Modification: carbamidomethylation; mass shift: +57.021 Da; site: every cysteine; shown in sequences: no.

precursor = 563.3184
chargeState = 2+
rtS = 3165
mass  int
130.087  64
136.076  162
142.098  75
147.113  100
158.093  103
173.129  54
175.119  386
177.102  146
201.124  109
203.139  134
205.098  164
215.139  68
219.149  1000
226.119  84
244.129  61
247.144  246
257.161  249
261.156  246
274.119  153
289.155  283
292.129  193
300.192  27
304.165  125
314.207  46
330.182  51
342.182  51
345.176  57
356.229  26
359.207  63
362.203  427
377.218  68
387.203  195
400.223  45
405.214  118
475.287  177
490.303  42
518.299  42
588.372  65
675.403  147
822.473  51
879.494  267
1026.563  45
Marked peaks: 147.113 = y1 +K, 261.156 = y2 +N, 362.203 = y3 +T, 475.287 = y4 +I, 588.372 = y5 +L, 675.403 = y6 +S, 822.473 = y7 +F, 879.494 = y8 +G, 1026.563 = y9 +F, 247.144 = b2 +VF, 304.165 = b3 +G, 130.087 = y1-NH3, 244.129 = y2-NH3, 345.176 = y3-NH3, 219.149 = a2, 173.129 = int. SL-CO, 177.102 = int. FG-CO, 201.124 = int. SL, 205.098 = int. FG, 215.139 = int. IT, 274.119 = int. GFS-H2O, 292.129 = int. GFS, 314.207 = int. SLI, 405.214 = int. GFSL
ID: VFGFSLITNK, probability 99%
Modifications: none
Theoretical neutral mass: 1124.6230 Da
Share of listed intensity explained: 66%
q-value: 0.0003

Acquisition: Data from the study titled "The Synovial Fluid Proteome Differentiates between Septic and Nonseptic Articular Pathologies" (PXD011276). Sample source (organism): Equus caballus. The sample: material: synovial fluid; health: healthy; collection: post mortem, abattoir; extract: ProteoMiner low-abundance protein enrichment, on-bead tryptic digest. Proteolytic enzyme: trypsin. Recorded on Q Exactive.